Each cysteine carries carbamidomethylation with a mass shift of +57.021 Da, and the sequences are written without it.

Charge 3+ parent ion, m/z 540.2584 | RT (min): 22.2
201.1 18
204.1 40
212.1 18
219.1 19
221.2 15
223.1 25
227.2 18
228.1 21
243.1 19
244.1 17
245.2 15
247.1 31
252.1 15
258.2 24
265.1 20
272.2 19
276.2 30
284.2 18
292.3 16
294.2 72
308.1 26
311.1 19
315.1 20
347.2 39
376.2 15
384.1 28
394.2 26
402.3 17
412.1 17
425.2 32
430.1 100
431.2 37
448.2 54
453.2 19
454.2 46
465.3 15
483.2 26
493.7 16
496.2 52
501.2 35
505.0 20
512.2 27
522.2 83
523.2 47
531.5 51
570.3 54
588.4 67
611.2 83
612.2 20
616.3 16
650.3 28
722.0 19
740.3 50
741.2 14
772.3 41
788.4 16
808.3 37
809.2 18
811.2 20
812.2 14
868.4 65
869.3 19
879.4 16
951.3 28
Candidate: KGESVSYGAEYTAEK, 99%
Modified residues: none
Calculated mass: 1617.7522 Da
Precursor error: +0.7 ppm
Backbone bonds with an ion: 11 of 14
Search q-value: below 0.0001
Protein's organism: Bacillus subtilis
Observed mass: 1617.753 Da
Residues whose order the peaks leave open: K1-E3, E14-K15
Identified fragments: y2-H2O = 258.2; y2 = 276.2; b3 = 315.1; y3 = 347.2; b7 2+ = 376.2; b4-H2O = 384.1; b4 = 402.3; y4 = 448.2; b5-H2O = 483.2; b5 = 501.2; b10 2+ = 505.0; b6-H2O = 570.3; b6 = 588.4; y5 = 611.2; y5 13C = 612.2; y6 = 740.3; y6 13C = 741.2; b8 = 808.3; b8 13C = 809.2; y7 = 811.2; y8 = 868.4; y8 13C = 869.3; b9 = 879.4

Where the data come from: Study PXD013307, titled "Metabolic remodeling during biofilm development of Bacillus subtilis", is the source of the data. Origin (species): Bacillus subtilis subsp. subtilis NCIB 3610 = ATCC 6051 = DSM 10. Sample details: strain: NCIB 3610; material: pellicle biofilm cells; time: 28 h. Proteolytic enzyme: trypsin. For these spectra the fragmentation method was HCD. The fragment scans are low resolution (about ±0.5 m/z).